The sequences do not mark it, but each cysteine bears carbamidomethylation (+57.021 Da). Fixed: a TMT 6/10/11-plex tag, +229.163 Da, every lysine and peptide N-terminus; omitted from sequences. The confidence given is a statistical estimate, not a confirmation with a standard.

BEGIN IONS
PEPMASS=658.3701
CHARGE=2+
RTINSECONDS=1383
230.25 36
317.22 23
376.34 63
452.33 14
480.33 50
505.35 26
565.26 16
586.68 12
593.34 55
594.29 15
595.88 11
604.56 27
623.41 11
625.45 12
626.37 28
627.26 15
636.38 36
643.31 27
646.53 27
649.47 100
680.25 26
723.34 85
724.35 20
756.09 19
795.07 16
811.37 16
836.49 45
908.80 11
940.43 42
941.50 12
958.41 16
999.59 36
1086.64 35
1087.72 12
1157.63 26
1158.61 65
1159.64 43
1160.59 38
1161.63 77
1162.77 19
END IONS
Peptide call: SYLSMEK, very strong
Elemental formula: C53[13C]8H100N10[15N]2O17S | Mass error: -0.2 ppm | Intensity explained: 54% | Bonds covered: 6 of 6 | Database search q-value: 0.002 | Source protein: Methylcrotonoyl-CoA carboxylase subunit alpha, mitochondrial (MCCC1, Q96RQ3) | Species: Homo sapiens | Neutral mass: 1314.726 Da | Peptide ends: one end was not made by the enzyme | Stretches of unproven order: none
Fragment annotation: y1 = 376.34 | y2 = 505.35 | y3 = 636.38 | y4 = 723.34 | y5 = 836.49 | y6 = 999.59 | b1 = 317.22 | b2 = 480.33 | b3 = 593.34 | b4 = 680.25 | b5 = 811.37 | b6 = 940.43 | a2 = 452.33 | a3 = 565.26 | precursor-H2O(2+) = 649.47 | b3 M+1 = 594.29 | y4 M+1 = 724.35 | b6 M+1 = 941.50

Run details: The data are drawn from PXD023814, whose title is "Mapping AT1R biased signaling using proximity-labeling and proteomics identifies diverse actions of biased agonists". The sample analysed here came from Homo sapiens. Sample details: material: cells (streptavidin-enriched proximity-labeled proteins); genotype: doxycycline-inducible AT1R-APEX overexpression; extract: biotin-streptavidin enrichment; method: TMT multiplexed labeling, Orbitrap. The sample was digested using trypsin. Tandem mass spectra were obtained by CID. Fragment tolerance: 0.5 m/z.